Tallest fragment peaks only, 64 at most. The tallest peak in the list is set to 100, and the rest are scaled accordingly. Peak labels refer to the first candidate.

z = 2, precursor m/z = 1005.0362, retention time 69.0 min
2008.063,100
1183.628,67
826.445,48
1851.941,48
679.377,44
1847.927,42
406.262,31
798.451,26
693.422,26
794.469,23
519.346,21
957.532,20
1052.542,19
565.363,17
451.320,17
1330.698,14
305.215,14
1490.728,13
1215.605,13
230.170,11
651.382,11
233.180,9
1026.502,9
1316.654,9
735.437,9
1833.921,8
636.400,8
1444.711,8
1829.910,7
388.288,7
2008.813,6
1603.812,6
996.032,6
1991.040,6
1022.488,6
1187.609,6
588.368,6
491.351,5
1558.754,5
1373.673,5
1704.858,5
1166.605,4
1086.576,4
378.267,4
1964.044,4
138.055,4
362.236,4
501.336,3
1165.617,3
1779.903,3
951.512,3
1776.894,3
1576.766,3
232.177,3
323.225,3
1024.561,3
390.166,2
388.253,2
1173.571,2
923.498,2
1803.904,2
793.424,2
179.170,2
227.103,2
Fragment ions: 451.320 -> y1 +K[+304.2071], 565.363 -> y2 +N, 636.400 -> y3 +A, 693.422 -> y4 +G, 794.469 -> y5 +T, 957.532 -> y6 +Y, 1086.576 -> y7 +E, 1183.628 -> y8 +P, 1330.698 -> y9 +F, 1490.728 -> y10 +C[+57.0215], 1603.812 -> y11 +I, 406.262 -> b1 +[+304.2071]-T, 519.346 -> b2 +I, 679.377 -> b3 +C[+57.0215], 826.445 -> b4 +F, 923.498 -> b5 +P, 1052.542 -> b6 +E, 1215.605 -> b7 +Y, 1316.654 -> b8 +T, 1373.673 -> b9 +G, 1444.711 -> b10 +A, 1558.754 -> b11 +N, 1165.617 -> y8-H2O, 1166.605 -> y8-NH3, 501.336 -> b2-H2O, 378.267 -> a1, 491.351 -> a2, 651.382 -> a3, 798.451 -> a4, 1187.609 -> a7, 996.032 -> precursor-H2O^2, 227.103 -> int. PE, 390.166 -> int. PEY, 305.215 -> whole tag
Suggested sequence: [+304.2071]-TIC[+57.0215]FPEYTGANK[+304.2071]
Reliability: 99%
Monoisotopic mass: 2008.0585 Da
Precursor mass error: -0.3 ppm
Cleavages seen: 11 of 11
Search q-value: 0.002
Neutral mass: 2008.058 Da
Peptide ends: one end was not made by the enzyme
Order not shown by the fragments: none

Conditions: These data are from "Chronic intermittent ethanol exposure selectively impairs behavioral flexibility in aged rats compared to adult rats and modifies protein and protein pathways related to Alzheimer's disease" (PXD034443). Biological source: Rattus norvegicus. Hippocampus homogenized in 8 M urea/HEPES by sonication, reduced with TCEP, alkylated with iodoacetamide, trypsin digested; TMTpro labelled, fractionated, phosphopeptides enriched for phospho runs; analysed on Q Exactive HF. The digestion used trypsin. The spectra were recorded on Q Exactive HF.